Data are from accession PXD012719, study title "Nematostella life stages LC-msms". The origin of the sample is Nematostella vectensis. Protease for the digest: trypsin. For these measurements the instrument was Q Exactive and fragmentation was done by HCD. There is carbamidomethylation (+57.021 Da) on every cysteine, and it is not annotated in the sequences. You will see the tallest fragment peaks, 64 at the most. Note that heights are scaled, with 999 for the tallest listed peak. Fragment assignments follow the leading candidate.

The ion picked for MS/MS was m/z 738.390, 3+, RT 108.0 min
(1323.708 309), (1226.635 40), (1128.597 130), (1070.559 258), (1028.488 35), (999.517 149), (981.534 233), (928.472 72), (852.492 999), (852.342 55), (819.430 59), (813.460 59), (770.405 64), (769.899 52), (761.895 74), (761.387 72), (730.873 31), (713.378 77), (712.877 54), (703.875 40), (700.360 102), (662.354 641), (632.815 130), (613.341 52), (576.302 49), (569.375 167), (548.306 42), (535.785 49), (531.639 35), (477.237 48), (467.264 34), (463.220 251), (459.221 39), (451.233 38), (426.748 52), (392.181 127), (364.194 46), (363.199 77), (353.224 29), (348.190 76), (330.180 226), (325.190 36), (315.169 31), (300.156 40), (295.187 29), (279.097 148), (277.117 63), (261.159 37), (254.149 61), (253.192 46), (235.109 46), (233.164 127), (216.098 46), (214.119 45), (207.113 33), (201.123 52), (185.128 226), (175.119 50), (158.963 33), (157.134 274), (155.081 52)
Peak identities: y_13²⁺ at 662.35, y_13 at 1323.71, a_2 at 157.13, y_10 at 1070.56, b_4 at 463.22, b_3-H2O at 330.18, b_2 at 185.13, y_9 at 999.52, int(YD) at 279.10, int(LYD) at 392.18, y_6 at 700.36, y_3 at 363.20, y_14²⁺+i at 713.38, b_3 at 348.19, y_15-NH3²⁺+i at 761.90, y_15-NH3²⁺ at 761.39, y_8 at 928.47, y_15²⁺+i at 770.41, int(PGV) at 254.15, y_7 at 813.46, y_16²⁺ at 819.43, y_14²⁺ at 712.88, int(PG) at 155.08, y_15²⁺ at 769.90, int(LS) at 201.12, y_5 at 613.34, y_1 at 175.12, y_10²⁺ at 535.79, b_5 at 576.30, int(NT) at 216.10, int(VN) at 214.12, a_5 at 548.31, int(ADL) at 300.16, y_14-H2O²⁺ at 703.88, y_12 at 1226.64
Sequence: ALYDIVNTPGVAADLSHISTR
Confidence: 0.99
Mods: none
Theoretical neutral mass: 2212.1488 Da
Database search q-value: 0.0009
Protein: Malate dehydrogenase (NEMVEDRAFT_v1g248519, A7T1J0)
Neutral mass: 2212.148 Da